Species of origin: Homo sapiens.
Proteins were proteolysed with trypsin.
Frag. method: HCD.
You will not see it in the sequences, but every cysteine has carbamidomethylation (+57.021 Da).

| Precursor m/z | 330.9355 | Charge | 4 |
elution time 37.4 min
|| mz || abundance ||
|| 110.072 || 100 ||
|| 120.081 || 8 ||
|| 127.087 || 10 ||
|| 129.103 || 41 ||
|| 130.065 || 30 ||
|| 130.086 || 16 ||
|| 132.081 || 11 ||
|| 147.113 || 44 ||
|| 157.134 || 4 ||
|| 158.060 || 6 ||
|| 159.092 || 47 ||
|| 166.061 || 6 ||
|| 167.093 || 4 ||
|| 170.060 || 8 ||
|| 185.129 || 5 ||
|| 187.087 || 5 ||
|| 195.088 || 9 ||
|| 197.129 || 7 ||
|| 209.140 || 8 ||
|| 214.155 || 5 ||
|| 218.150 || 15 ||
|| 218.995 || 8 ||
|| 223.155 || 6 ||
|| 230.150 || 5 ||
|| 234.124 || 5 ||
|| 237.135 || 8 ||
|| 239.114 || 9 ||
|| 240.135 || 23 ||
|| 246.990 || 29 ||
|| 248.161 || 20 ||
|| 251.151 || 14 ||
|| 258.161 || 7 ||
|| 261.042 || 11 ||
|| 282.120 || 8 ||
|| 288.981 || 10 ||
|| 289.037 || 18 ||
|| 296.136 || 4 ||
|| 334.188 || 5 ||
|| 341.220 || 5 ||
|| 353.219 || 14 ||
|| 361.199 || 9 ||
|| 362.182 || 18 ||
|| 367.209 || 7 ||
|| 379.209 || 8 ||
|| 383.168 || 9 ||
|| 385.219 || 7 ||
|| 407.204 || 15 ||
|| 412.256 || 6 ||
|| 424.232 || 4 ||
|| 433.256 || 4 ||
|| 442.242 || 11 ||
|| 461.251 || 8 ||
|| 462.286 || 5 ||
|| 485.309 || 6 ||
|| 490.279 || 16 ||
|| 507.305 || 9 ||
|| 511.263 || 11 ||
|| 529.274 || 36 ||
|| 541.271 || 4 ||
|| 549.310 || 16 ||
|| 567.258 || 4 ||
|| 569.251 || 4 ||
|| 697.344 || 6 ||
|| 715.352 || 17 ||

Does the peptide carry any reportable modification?
No, there is none to report.

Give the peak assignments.
110.072 → H immonium
129.103 → y1-H2O
130.086 → y1-NH3
147.113 → y1
159.092 → W immonium
167.093 → internal-GH-CO
195.088 → internal-GH
209.140 → internal-HV-CO
223.155 → internal-IH-CO
230.150 → y2-H2O
237.135 → internal-HV
239.114 → internal-HT
240.135 → b2-NH3
248.161 → y2
251.151 → internal-IH
282.120 → internal-SGH
296.136 → internal-GHT
353.219 → b3-NH3
367.209 → y3-H2O
379.209 → internal-QIH
383.168 → internal-SGHT
385.219 → y3
424.232 → y4-H2O
442.242 → y4
490.279 → b4-NH3
507.305 → b4
511.263 → y5-H2O
529.274 → y5
697.344 → y6-H2O
715.352 → y6

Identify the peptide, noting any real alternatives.
1. KQIHVWSGHTK | confident

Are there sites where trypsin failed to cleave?
Number missed: 1, directly after K1.